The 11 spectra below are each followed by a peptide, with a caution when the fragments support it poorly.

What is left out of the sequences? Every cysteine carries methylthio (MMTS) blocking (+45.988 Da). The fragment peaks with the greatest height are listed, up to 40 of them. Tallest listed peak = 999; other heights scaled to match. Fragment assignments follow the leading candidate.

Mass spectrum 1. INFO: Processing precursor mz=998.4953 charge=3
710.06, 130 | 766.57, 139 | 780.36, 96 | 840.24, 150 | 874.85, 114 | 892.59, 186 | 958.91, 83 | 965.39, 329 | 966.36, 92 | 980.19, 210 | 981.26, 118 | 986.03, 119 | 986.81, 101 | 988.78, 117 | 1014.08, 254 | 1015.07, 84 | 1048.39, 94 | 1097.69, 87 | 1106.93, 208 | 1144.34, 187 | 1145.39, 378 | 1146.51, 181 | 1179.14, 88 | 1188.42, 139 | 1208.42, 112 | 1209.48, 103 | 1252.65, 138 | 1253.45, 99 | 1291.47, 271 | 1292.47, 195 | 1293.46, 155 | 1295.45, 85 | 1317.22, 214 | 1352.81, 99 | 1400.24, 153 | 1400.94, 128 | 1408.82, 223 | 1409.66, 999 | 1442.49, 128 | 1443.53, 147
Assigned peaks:
b15-H2O 2+: 710.06
b16-H2O 2+: 766.57
y6: 780.36
b18 2+: 892.59
y8: 965.39
y8 iso1: 966.36
b20 2+: 1014.08
b22-H2O 2+: 1097.69
b22 2+: 1106.93
b23-H2O 2+: 1179.14
b23 2+: 1188.42
y10: 1208.42
y10 iso1: 1209.48
b24 2+: 1252.65
y11: 1295.45
b25 2+: 1317.22
b26 2+: 1352.81
b27-H2O 2+: 1400.24
b27 2+: 1409.66
y12: 1442.49
Assignment: GTANVNHTSIVVAATIFSNEGQYEEALR via the M+2 peak
Match probability: 0.50
Next best: GTAN(deam)VNHTSIVVAATIFSNEGQYEEALR via the M+1 peak [0.15]; GTANVN(deam)HTSIVVAATIFSNEGQYEEALR via the M+1 peak [0.15]; GTANVNHTSIVVAATIFSN(deam)EGQYEEALR via the M+1 peak [0.05]
Deamidation and a 13C precursor both add about 1 Da.
Precursor neutral mass: 2992.464 Da (M+2 peak)

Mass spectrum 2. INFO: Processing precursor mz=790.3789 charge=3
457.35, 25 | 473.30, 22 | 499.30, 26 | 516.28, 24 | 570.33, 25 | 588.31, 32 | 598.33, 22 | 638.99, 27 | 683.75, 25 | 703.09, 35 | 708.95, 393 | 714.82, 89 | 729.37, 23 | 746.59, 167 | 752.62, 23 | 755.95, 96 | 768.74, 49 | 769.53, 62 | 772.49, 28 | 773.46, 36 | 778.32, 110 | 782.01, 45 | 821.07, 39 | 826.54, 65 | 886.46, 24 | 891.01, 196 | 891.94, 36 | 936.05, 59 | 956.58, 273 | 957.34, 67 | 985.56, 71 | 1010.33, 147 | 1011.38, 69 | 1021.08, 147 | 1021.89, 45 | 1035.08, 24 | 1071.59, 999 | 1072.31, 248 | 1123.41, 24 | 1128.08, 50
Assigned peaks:
b4: 457.35
y4-H2O: 499.30
b5-H2O: 570.33
y10 2+: 638.99
y17-H2O 3+: 708.95
y17 3+: 714.82
y18-H2O 3+: 746.59
y13 2+: 826.54
y14 2+: 891.01
y15 2+: 956.58
y16 2+: 1021.08
y17 2+: 1071.59
y18 2+: 1128.08
Assignment: ILTEMEDFITEVWEDREGR via the M+1 peak
Match probability: 0.90
Next best: n/a
Modified residues: none
Theoretical neutral mass: 2367.1053 Da
Intensity explained: 63%
Precursor neutral mass: 2368.115 Da (M+1 peak)

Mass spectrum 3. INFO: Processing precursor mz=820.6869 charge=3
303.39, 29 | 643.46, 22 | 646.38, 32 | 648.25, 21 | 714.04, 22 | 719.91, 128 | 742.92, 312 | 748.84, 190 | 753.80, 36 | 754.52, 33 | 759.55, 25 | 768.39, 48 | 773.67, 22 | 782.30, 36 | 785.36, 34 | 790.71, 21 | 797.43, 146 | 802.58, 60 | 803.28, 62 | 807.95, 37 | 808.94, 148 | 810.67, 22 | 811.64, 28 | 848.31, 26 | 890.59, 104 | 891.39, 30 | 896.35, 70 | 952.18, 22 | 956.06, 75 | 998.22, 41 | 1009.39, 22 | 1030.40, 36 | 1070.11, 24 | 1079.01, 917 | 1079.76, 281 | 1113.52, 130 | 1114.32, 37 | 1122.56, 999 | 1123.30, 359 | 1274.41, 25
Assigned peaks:
y7: 646.38
y20 3+: 719.91
y21 3+: 748.84
y15 2+: 753.80
b14 2+: 782.30
y16 2+: 797.43
b7-H2O: 848.31
y17 2+: 890.59
y9: 896.35
y18 2+: 956.06
y10: 1009.39
y19 2+: 1030.40
y20 2+: 1079.01
y21-H2O 2+: 1113.52
y21 2+: 1122.56
Assignment: SQSPCMWSGSSHEISYSGVNAAK via the M+1 peak
Match probability: 0.99
Next best: n/a
Modified residues: only the fixed ones
Theoretical neutral mass: 2458.0352 Da
Intensity explained: 63%
Precursor neutral mass: 2459.039 Da (M+1 peak)

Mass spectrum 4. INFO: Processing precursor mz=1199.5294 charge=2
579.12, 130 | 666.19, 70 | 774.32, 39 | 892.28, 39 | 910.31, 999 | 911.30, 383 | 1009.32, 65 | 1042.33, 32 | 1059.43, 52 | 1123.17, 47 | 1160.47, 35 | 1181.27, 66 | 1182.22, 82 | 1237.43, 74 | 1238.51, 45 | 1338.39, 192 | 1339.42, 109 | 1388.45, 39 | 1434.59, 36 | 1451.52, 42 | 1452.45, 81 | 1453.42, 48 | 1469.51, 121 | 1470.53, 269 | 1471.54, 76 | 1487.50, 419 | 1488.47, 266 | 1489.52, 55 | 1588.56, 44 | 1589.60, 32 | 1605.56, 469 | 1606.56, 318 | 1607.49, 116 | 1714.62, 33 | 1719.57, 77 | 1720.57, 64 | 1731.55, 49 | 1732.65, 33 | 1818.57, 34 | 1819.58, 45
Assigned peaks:
y5: 579.12
y6: 666.19
b8-H2O: 774.32
y8-H2O: 892.28
y8: 910.31
y8 iso1: 911.30
y9: 1009.32
b11-NH3: 1042.33
b11: 1059.43
y10: 1123.17
b12: 1160.47
y13-H2O: 1434.59
y13: 1452.45
y13 iso1: 1453.42
b15-H2O: 1470.53
y15-H2O: 1588.56
y15: 1606.56
y15 iso1: 1607.49
b17-H2O: 1714.62
b18: 1819.58
Assignment: SSSVSETNPGLTN(deam)NVPFSPDACK
Match probability: 0.55
Next best: SSSVSETNPGLTNNVPFSPDACK via the M+1 peak [0.20]; SSSVSETNPGLTNN(deam)VPFSPDACK [0.15]
Deamidation and a 13C precursor both add about 1 Da.
Precursor neutral mass: 2397.044 Da

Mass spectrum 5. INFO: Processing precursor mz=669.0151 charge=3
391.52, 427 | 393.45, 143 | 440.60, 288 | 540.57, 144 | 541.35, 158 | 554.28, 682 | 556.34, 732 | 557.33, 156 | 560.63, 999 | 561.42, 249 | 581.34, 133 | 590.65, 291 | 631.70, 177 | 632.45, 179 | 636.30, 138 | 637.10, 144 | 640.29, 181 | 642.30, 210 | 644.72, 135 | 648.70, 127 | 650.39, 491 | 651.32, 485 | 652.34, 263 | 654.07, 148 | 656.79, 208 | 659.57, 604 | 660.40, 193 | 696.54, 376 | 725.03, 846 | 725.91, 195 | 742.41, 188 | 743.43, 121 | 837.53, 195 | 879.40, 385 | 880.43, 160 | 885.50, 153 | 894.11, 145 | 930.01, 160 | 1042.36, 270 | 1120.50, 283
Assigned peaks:
b10-H2O 2+: 554.28
y5: 556.34
y5 iso1: 557.33
b11 2+: 631.70
y13 2+: 696.54
b13 2+: 725.03
y7: 742.41
b15 2+: 837.53
y8: 879.40
y8 iso1: 880.43
b16 2+: 894.11
Assignment: FSSYKPSNTIHADPQIAK via the M+1 peak
Match probability: 0.90
Next best: n/a
Modified residues: none
Theoretical neutral mass: 2003.0112 Da
Intensity explained: 35%
Precursor neutral mass: 2004.023 Da (M+1 peak)

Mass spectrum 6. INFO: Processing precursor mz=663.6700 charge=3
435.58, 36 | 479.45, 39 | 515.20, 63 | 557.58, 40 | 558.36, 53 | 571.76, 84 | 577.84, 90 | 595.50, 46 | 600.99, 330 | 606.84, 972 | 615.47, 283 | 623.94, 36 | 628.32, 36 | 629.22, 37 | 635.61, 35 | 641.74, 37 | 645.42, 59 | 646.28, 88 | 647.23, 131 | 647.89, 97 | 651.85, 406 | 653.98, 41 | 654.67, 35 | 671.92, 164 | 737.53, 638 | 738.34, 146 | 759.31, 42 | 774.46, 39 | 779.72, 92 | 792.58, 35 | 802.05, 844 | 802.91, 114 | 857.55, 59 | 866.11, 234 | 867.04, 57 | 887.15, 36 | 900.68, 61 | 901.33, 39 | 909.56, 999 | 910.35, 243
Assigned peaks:
b5: 515.20
y14 3+: 577.84
y15 3+: 606.84
y10 2+: 615.47
b6-H2O: 628.32
b6-NH3: 629.22
b6: 646.28
y11 2+: 671.92
y12 2+: 737.53
b7: 759.31
y6: 774.46
y13 2+: 802.05
y14 2+: 866.11
y15 2+: 909.56
Assignment: GISQEMIDNILMENPKR via the M+1 peak
Match probability: 0.99
Next best: n/a
Modified residues: none
Theoretical neutral mass: 1986.9867 Da
Intensity explained: 65%
Precursor neutral mass: 1987.988 Da (M+1 peak)

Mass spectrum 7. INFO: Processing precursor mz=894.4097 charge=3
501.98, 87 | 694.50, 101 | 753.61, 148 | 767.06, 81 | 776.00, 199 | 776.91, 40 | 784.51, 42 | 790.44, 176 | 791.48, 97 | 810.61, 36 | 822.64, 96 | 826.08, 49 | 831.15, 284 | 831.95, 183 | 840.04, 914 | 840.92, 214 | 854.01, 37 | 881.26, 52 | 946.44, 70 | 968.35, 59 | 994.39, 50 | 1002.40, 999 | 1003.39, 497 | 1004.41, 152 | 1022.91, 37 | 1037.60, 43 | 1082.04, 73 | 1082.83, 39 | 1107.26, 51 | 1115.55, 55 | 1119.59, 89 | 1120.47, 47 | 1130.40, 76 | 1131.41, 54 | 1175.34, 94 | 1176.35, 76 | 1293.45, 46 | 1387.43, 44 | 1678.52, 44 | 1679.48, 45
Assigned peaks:
y8 2+: 501.98
b12 2+: 694.50
y12 2+: 753.61
b13 2+: 776.00
y6: 790.44
y6 iso1: 791.48
y13 2+: 810.61
b14-H2O 2+ or b14-NH3 2+: 831.15
b14 2+: 840.04
b8: 946.44
b17 2+: 994.39
y8: 1002.40
y8 iso1: 1003.39
y17 2+: 1037.60
b19 2+: 1115.55
y9: 1130.40
y9 iso1: 1131.41
b10: 1175.34
b10 iso1: 1176.35
y10: 1293.45
b12: 1387.43
b14: 1678.52
b14 iso1: 1679.48
Assignment: GPWEHPEIDNPDYQPDPELYLR via the M+1 peak
Match probability: 0.25
Next best: GPWEHPEIDN(deam)PDYQPDPELYLR [0.10]; GPWEHPEIDNPDYQ(deam)PDPELYLR [0.05]
Precursor neutral mass: 2680.207 Da (M+1 peak)

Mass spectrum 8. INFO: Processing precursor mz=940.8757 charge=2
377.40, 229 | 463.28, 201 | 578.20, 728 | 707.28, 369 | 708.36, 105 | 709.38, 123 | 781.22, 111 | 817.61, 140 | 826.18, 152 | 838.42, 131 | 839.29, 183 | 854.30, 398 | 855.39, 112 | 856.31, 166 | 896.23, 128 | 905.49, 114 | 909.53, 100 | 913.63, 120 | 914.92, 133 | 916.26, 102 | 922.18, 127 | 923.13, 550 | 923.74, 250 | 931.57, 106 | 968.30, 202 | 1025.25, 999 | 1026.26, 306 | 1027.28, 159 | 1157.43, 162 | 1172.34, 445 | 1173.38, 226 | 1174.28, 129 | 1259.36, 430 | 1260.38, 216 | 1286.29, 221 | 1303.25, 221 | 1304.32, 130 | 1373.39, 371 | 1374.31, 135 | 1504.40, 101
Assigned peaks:
y5: 463.28
y6: 578.20
y7: 707.28
y7 iso1: 708.36
b6: 709.38
y15 2+: 826.18
b7-NH3: 839.29
y8: 854.30
y8 iso1: 855.39
b7: 856.31
b8-NH3: 896.23
parent-H2O 2+: 931.57
y9: 968.30
y10: 1025.25
y10 iso1: 1026.26
b10-NH3: 1157.43
y11: 1172.34
y11 iso1: 1173.38
y12: 1259.36
y12 iso1: 1260.38
b11-NH3: 1286.29
b11: 1303.25
b11 iso1: 1304.32
y13: 1373.39
y13 iso1: 1374.31
y14: 1504.40
Assignment: NDFMNSFGNFEN(deam)GSGSR
Match probability: 0.95
Next best: n/a
Modified residues: deamidation on N12
Theoretical neutral mass: 1879.7431 Da
Intensity explained: 74%
Precursor neutral mass: 1879.737 Da

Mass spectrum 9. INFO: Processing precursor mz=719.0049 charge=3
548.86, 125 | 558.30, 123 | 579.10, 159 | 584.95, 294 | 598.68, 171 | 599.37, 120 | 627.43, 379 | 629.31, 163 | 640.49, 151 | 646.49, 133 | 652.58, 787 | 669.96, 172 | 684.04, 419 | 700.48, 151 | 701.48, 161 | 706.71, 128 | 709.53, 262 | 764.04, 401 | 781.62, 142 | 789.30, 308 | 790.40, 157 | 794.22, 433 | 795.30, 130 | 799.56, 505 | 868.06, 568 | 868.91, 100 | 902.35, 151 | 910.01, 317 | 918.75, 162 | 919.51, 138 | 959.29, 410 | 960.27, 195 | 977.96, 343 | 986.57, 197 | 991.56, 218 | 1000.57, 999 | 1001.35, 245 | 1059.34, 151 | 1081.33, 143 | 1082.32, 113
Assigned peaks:
y9 2+: 548.86
b5: 558.30
y15 3+: 579.10
b11 2+: 598.68
b12 2+: 627.43
b6: 629.31
y17 3+: 652.58
b13 2+: 684.04
y13 2+: 764.04
y6: 789.30
y6 iso1: 790.40
b15 2+: 794.22
y14 2+: 799.56
y15 2+: 868.06
y7: 902.35
b17-H2O 2+: 910.01
y8: 959.29
y8 iso1: 960.27
y17 2+: 977.96
b18-H2O 2+: 991.56
b18 2+: 1000.57
b10: 1059.34
Assignment: SLGYHAPLYGHGLGYSYYH
Match probability: 0.99
Next best: n/a
Modified residues: none
Theoretical neutral mass: 2153.9959 Da
Intensity explained: 72%
Precursor neutral mass: 2153.993 Da

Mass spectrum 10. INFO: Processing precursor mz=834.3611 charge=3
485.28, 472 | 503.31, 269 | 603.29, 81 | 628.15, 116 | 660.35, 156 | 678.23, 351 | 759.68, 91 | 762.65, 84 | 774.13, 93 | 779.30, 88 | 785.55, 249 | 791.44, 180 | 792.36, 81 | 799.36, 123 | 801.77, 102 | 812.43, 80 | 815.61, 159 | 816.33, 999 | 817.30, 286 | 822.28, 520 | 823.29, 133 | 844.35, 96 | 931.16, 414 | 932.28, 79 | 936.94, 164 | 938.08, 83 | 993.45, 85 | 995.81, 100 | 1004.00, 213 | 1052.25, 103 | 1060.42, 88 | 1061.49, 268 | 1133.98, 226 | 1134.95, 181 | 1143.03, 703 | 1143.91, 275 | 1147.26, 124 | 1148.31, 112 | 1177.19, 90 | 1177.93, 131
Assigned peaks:
y5: 628.15
y13 2+: 759.68
b14 2+ or b21 3+: 785.55
y7: 844.35
y8: 931.16
y8 iso1: 932.28
b17 2+: 936.94
y18 2+: 1004.00
y9: 1060.42
y19 2+: 1061.49
y20 2+: 1143.03
y10: 1147.26
y10 iso1: 1148.31
b21 2+: 1177.19
Assignment: SKYDEQSGSKNESESTDEQSHK via the M+1 peak
Match probability: 0.90
Next best: n/a
Modified residues: none
Theoretical neutral mass: 2499.0633 Da
Intensity explained: 34%
Precursor neutral mass: 2500.061 Da (M+1 peak)

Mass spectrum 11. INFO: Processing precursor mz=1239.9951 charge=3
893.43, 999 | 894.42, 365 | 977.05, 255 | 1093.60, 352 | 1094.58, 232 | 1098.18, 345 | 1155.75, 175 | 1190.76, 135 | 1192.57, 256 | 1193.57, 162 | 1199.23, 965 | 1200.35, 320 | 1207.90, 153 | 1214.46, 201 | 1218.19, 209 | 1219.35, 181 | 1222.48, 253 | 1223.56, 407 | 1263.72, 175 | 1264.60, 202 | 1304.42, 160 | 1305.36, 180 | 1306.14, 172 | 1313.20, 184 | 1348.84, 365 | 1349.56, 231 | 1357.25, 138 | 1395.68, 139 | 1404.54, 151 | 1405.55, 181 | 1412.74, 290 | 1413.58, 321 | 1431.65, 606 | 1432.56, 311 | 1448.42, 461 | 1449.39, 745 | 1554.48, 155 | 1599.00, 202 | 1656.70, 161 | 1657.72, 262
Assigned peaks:
y8: 893.43
y8 iso1: 894.42
y19 2+: 977.05
y10: 1093.60
y10 iso1: 1094.58
y21 2+: 1098.18
y22 2+: 1155.75
y11: 1192.57
y11 iso1: 1193.57
y23 2+: 1199.23
y12: 1263.72
y25 2+: 1305.36
y26 2+: 1348.84
y27 2+: 1405.55
b28 2+: 1412.74
y14: 1431.65
y14 iso1: 1432.56
y28 2+: 1448.42
b31 2+: 1554.48
y31 2+: 1599.00
y16: 1656.70
b33-H2O 2+: 1657.72
Assignment: TASFNNSVSLSLVSDNKPQAPQPAAVTVPSVQPLPR via the M+1 peak
Match probability: 0.65
Next best: TASFN(deam)NSVSLSLVSDNKPQAPQPAAVTVPSVQPLPR [0.15]; TASFNN(deam)SVSLSLVSDNKPQAPQPAAVTVPSVQPLPR [0.10]
Deamidation and a 13C precursor both add about 1 Da.
Precursor neutral mass: 3716.963 Da (M+1 peak)

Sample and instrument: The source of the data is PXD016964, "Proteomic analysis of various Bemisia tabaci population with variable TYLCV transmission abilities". The sample was taken from Bemisia tabaci. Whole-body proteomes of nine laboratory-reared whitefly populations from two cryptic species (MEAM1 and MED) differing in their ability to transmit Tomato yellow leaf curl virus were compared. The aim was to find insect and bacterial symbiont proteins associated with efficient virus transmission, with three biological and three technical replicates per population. Experimental condition: material: whole adult insects; medium: cotton seedlings. Peptides were generated by digestion with trypsin. Measured on LTQ Orbitrap Velos. Expect fragment mass errors of up to 0.5 m/z.